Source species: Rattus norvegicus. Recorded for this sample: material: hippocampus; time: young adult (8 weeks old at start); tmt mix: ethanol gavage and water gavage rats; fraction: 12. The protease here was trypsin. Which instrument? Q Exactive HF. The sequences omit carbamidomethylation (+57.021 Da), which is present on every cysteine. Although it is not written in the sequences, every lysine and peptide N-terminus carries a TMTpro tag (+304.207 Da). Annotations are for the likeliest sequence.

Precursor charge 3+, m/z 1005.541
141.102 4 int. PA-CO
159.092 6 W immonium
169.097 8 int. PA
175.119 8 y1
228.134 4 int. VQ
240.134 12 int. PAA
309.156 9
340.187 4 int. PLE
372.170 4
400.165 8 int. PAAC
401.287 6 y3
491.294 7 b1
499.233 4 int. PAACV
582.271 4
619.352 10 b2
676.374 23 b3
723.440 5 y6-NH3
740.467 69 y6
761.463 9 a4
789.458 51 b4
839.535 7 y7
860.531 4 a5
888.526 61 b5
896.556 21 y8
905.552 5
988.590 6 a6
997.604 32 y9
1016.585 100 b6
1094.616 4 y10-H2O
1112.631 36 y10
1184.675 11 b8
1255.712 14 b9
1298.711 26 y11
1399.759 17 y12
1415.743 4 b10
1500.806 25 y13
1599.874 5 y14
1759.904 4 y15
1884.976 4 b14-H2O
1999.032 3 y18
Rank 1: WQGLVQPAACVTTWDTGVPLELLR
Confidence in the match: 99%
PTMs: only the fixed ones | Calculated mass: 3013.6020 Da | Share of listed intensity explained: 97% | Bonds covered: 19 of 23 | Protein match: 2-oxoadipate dehydrogenase complex component E1 (Dhtkd1, Q4KLP0) | Protein's organism: Rattus norvegicus | Measured neutral mass: 3013.601 Da | Order not fixed by the main ion series: P7-A8, P19-E21